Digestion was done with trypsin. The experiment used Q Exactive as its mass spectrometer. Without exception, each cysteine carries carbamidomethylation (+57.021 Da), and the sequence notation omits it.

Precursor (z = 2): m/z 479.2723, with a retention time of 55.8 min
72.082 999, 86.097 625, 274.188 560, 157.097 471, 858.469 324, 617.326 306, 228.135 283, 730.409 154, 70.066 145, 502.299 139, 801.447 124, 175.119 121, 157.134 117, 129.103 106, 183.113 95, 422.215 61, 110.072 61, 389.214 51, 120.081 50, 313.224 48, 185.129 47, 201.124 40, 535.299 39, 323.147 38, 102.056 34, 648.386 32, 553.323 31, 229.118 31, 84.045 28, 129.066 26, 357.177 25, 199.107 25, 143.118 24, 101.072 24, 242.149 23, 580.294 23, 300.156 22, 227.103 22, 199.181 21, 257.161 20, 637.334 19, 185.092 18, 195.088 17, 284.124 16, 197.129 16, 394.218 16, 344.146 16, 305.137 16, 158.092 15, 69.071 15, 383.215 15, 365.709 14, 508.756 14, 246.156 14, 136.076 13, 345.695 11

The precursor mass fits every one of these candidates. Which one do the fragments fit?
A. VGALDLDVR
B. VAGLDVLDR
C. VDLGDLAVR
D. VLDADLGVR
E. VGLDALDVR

Select A (VGALDLDVR). How many b and y ions match? 11 for A, 8 for B, 3 for C, 3 for D and 7 for E.

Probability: 99%
Peak annotations: 175.119 is y1 +R, 274.188 is y2 +V, 389.214 is y3 +D, 502.299 is y4 +L, 617.326 is y5 +D, 730.409 is y6 +L, 365.709 is y6 2+, 801.447 is y7 +A, 858.469 is y8 +G, 157.097 is b2 +VG, 228.135 is b3 +A, 158.092 is y1-NH3, 257.161 is y2-NH3, 129.103 is a2, 101.072 is int(GA-CO), 129.066 is int(GA), 157.134 is int(AL-CO), 185.129 is int(AL), 201.124 is int(LD-CO), 229.118 is int(LD), 242.149 is int(GAL), 300.156 is int(ALD), 344.146 is int(DLD), 357.177 is int(GALD), 72.082 is V immonium, 86.097 is L/I immonium